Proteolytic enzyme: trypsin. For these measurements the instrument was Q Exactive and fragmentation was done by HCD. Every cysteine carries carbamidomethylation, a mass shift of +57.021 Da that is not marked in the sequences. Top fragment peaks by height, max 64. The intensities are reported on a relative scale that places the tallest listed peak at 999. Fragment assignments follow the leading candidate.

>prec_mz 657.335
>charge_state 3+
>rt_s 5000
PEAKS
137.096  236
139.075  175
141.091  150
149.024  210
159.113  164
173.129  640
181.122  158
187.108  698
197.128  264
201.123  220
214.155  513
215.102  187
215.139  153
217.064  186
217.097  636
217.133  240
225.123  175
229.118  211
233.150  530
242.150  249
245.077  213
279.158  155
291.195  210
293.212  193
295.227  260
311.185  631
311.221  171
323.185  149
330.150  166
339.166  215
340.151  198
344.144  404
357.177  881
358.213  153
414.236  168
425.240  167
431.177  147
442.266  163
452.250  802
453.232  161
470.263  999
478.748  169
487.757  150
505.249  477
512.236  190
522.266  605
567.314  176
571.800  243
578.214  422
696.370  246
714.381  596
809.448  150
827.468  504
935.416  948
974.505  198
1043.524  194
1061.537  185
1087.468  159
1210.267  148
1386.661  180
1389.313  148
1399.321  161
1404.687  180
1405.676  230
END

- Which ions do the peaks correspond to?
  a2 214.155; y2-H2O 215.139; b2-NH3 225.123; y2 233.150; b2 242.150; b3-H2O 339.166; b3-NH3 340.151; internal VED 344.144; b3 357.177; internal LPF 358.213; internal SVED 431.177; a4 442.266; b4-H2O 452.250; b4-NH3 453.232; b4 470.263; internal PFLM[+15.9949] 505.249; b5 567.314; b6-H2O 696.370; b6 714.381; b7-H2O 809.448; b7 827.468; b8 974.505; b9-H2O 1043.524; b9 1061.537; b12-H2O 1386.661; b12 1404.687

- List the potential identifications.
  QIDLPFLM[+15.9949]SVEDVFSIT - 99%

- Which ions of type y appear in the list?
  y2.